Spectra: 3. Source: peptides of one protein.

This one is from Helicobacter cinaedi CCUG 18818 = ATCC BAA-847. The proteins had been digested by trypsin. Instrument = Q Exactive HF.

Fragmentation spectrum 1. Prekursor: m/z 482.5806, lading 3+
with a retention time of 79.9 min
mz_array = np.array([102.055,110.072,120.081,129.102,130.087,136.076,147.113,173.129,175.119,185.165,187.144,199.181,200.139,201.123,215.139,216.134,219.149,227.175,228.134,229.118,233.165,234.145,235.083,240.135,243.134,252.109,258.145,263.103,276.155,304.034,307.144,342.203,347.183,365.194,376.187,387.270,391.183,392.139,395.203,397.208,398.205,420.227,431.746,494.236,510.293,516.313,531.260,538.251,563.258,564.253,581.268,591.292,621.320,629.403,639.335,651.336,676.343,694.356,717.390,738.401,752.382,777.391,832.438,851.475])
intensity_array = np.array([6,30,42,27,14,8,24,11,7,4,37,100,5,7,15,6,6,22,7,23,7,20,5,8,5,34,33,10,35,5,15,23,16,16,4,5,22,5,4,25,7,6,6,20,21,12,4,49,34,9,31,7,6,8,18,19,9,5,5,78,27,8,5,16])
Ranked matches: {"HNLESITIFDEK": "99%"}
What each peak is:
y4 538.251
imm(F) 120.081
internal IT-CO 187.144
y2 276.155
b5-H2O 563.258
b2 252.109
y2-H2O 258.145
b5 581.268
imm(H) 110.072
y1-H2O 129.102
y6 752.382
y1 147.113
y3 391.183
b4 494.236
y5 651.336
b3-H2O 347.183
b3 365.194
internal IT 215.139
y1-NH3 130.087
internal SI-CO 173.129
internal FD 263.103
b6-H2O 676.343
b7-H2O 777.391
internal SI 201.123
b7^2 398.205
internal NL 228.134
imm(E) 102.055
b6 694.356
internal NL-CO 200.139
internal LE 243.134
b2-NH3 235.083
internal IFD 376.187
Apparently also in the isolation window: LIVELYSK, charge 2, m/z 482.79; its peaks: b2 227.175, y2 234.145, y3 397.208, y4 510.293, y5 639.335, y6 738.401

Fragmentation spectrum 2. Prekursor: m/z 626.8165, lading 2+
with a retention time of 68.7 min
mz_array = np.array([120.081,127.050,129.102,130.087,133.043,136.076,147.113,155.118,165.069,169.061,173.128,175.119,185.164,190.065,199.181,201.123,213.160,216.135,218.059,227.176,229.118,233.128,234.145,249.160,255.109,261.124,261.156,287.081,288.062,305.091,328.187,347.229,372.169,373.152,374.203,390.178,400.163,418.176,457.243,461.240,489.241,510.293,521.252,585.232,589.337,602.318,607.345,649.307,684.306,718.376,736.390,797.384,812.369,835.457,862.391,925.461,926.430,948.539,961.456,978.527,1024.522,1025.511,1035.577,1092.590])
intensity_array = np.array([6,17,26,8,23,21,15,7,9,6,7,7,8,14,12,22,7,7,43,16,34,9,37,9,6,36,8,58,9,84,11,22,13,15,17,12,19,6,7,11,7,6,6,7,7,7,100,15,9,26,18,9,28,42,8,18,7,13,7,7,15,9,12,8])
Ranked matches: {"C[Carbamidomethyl]GSIVEPYISK": "99%"}
What each peak is:
y5 607.345
b3 305.091
b3-H2O 287.081
b2 218.059
y7 835.457
y2 234.145
internal PY 261.124
internal VE 229.118
y1-H2O 129.102
y6-H2O 718.376
a1 133.043
y3 347.229
internal SI 201.123
imm(Y) 136.076
b4-H2O 400.163
y6 736.390
y1 147.113
a2 190.065
y8 948.539
y9 1035.577
a4 390.178
internal PYIS 461.240
internal PY-CO 233.128
y10 1092.590
internal IV-CO 185.164
y1-NH3 130.087
y2-H2O 216.135
internal SI-CO 173.128
internal IV 213.160
y5-H2O 589.337
b4 418.176
y4 510.293

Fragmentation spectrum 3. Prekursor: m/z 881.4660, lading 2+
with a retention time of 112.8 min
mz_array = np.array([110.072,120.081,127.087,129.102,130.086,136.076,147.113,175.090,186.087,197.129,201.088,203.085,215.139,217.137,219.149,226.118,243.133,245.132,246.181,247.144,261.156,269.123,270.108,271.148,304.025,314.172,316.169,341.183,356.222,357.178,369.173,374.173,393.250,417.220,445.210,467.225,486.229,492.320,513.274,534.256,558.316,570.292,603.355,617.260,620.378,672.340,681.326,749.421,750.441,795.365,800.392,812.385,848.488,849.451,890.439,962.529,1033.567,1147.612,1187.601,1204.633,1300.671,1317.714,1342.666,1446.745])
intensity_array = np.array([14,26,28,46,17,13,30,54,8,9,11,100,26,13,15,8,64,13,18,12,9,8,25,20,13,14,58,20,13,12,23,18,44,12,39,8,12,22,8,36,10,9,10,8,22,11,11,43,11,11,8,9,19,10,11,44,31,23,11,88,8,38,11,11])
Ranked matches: {"AMLELGNANVEQVFVK": "99%"}
What each peak is:
b2 203.085
y11 1204.633
internal LE 243.133
b3 316.169
a2 175.090
y1-H2O 129.102
y3 393.250
y8 962.529
y6 749.421
b4 445.210
y12 1317.714
y9 1033.567
y1 147.113
internal LE-CO 215.139
imm(F) 120.081
y10 1147.612
y4 492.320
y5 620.378
y7 848.488
internal MLE 374.173
y2 246.181
y1-NH3 130.086
internal VF-CO 219.149
internal ML 245.132
internal ML-CO 217.137
internal VF 247.144
a4 417.220
internal VEQ 357.178
y11-NH3 1187.601
y5-NH3 603.355
internal NA 186.087
b8 800.392

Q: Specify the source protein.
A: Valine--tRNA ligase (valS, A0AAI8QG67).

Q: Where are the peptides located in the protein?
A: HNLESITIFDEK (294-305), CGSIVEPYISK (353-363), AMLELGNANVEQVFVK (770-785).

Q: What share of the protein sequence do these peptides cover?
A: 4% of the sequence (39 out of 903 residues).